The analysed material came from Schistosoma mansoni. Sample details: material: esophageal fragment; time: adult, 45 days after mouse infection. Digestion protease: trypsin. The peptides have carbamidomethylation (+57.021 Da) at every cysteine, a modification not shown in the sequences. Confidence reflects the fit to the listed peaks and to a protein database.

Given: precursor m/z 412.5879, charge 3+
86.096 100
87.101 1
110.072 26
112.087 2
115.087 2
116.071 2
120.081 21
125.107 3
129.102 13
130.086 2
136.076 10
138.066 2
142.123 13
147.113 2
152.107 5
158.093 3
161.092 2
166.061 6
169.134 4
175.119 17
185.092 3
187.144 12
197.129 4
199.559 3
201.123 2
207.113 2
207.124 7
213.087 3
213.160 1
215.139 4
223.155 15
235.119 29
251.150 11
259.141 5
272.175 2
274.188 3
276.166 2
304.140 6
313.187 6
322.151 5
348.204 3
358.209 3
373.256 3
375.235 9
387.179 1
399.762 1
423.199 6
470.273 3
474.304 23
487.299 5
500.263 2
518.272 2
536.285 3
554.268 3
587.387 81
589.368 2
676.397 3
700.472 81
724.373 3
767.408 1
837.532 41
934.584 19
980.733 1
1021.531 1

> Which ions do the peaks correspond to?
y1 +R (175.119), y2 +T (276.166), y3 +V (375.235), y4 +V (474.304), y5 +I (587.387), y6 +I (700.472), y7 +H (837.532), y8 +P (934.584), b2 +LT (215.139), b5 +SPH (536.285), y1-NH3 (158.093), y2-NH3 (259.141), y3-NH3 (358.209), b2-H2O (197.129), b5-H2O (518.272), a2 (187.144), int SP (185.092), int VT (201.123), int PH-CO (207.124), int IV (213.160), int HI-CO (223.155), int PH (235.119), int HI (251.150), int SPH-H2O (304.140), int SPH (322.151), int PHI (348.204), int TSPH (423.199), immonium L/I (86.096), immonium H (110.072), immonium R-NH3 (112.087), immonium L/I M+1 (87.101)

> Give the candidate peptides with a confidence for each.
LTSPHIIVVTR, probability 99%

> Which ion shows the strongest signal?
The m/z 86.096 peak is immonium L/I, meaning the immonium ion of leucine or isoleucine.

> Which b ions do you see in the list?
b2 and b5.

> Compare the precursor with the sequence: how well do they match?
The calculated m/z comes out at 412.5872, for an error of +1.7 ppm.

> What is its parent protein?
3'(2'),5'-bisphosphate nucleotidase 1 (G4V7H0), residues 199 to 209.